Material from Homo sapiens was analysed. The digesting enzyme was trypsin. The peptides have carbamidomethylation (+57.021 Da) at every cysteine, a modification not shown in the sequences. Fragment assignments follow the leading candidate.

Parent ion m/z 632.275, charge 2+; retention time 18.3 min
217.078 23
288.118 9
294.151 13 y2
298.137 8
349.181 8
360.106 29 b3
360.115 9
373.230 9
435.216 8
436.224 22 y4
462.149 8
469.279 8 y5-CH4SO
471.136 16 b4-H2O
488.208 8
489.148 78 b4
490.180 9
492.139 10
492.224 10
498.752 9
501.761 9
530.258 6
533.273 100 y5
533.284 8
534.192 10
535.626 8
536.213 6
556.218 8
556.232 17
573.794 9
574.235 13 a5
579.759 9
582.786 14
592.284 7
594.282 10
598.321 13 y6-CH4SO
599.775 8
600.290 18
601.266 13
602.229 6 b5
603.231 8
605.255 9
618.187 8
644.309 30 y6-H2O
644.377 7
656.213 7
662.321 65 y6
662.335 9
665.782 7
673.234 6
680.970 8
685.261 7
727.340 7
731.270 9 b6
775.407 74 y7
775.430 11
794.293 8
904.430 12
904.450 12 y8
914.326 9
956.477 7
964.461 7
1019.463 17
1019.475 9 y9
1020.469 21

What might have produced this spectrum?
DEDEIEPAAM[Oxidation]K, 99%

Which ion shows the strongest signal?
Assignment for m/z 533.273: y5, i.e. the last 5 residues (PAAMK), charge 1+.